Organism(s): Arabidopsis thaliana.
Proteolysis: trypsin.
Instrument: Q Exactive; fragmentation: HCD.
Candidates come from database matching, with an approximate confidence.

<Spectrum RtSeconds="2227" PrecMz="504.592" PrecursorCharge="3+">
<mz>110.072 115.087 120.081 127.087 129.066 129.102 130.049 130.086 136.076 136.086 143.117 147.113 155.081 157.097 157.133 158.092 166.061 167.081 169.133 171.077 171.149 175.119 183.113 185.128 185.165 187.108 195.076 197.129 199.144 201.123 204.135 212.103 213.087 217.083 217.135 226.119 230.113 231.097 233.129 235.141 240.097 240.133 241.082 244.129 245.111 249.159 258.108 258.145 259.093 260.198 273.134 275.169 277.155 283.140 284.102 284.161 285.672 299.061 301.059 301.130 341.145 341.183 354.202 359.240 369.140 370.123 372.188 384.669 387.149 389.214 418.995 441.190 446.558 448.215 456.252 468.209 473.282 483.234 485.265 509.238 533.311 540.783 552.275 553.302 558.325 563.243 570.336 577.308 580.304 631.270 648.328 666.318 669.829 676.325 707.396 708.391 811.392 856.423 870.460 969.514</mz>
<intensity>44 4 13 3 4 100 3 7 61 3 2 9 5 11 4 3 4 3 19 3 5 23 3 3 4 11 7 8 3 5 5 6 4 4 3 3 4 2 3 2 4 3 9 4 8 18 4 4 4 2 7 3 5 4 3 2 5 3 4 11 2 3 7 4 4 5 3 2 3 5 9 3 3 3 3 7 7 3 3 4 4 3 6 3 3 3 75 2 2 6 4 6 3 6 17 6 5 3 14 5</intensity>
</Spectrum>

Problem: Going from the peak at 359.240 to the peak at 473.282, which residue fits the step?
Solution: A residue mass of 114.043, that of asparagine (N), matches the observed gap of 114.042.

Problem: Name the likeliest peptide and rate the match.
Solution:
1. GVQEEVYHPNALR 99%

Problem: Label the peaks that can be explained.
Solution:
175.119,y1
359.240,y3
473.282,y4
570.336,y5
285.672,y5^2
707.396,y6
354.202,y6^2
870.460,y7
485.265,y8^2
157.097,b2
158.092,y1-NH3
456.252,y4-NH3
553.302,y5-NH3
277.155,y5-NH3^2
540.783,y9-H2O^2
669.829,y11-NH3^2
129.102,a2
157.133,internal AL-CO
185.128,internal AL
212.103,internal PN
230.113,internal QE-CO
231.097,internal EE-CO
240.097,internal QE-H2O
241.082,internal EE-H2O
258.108,internal QE
259.093,internal EE
273.134,internal YH-CO
283.140,internal PNA
301.130,internal YH
369.140,internal QEE-H2O
387.149,internal QEE
110.072,immonium H
136.076,immonium Y